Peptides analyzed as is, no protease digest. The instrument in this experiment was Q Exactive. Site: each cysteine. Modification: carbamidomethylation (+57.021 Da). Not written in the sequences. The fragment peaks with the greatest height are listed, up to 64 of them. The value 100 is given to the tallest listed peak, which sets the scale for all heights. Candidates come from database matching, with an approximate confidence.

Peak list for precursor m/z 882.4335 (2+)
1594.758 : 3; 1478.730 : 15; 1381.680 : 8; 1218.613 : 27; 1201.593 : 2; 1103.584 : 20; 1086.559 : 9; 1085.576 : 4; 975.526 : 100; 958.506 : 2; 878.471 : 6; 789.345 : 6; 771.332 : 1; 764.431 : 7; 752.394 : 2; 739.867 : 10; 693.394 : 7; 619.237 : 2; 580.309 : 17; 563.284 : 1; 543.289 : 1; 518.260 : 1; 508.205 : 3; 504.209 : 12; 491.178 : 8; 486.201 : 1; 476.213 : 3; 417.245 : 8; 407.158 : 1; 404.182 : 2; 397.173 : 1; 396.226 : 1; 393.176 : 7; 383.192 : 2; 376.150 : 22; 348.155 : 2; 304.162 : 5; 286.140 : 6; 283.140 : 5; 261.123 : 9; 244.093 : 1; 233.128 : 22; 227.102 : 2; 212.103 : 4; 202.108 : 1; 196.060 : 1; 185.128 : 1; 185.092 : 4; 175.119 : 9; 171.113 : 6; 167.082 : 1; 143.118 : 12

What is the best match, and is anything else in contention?
GIDPYDQPNAIYIER
Reliability: 99%

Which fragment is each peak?
a2 143.118
b2 171.113
y1 175.119
internal AI 185.128
internal PN 212.103
internal PY-CO 233.128
internal DQ 244.093
internal PY 261.123
internal PNA 283.140
b3 286.140
y2 304.162
internal DPY 376.150
b4 383.192
internal PNAI 396.226
internal YDQ 407.158
y3 417.245
internal DPYD 491.178
internal PYDQ 504.209
y9-H2O^2 543.289
y4-NH3 563.284
y4 580.309
y5 693.394
y12^2 739.867
y6 764.431
b7-H2O 771.332
b7 789.345
y7 878.471
y8-NH3 958.506
y8 975.526
y9-H2O 1085.576
y9-NH3 1086.559
y9 1103.584
y10-NH3 1201.593
y10 1218.613
y11 1381.680
y12 1478.730

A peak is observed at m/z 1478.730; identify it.
The signal at m/z 1478.730 is annotated y12: the last 12 residues (PYDQPNAIYIER), charge 1+.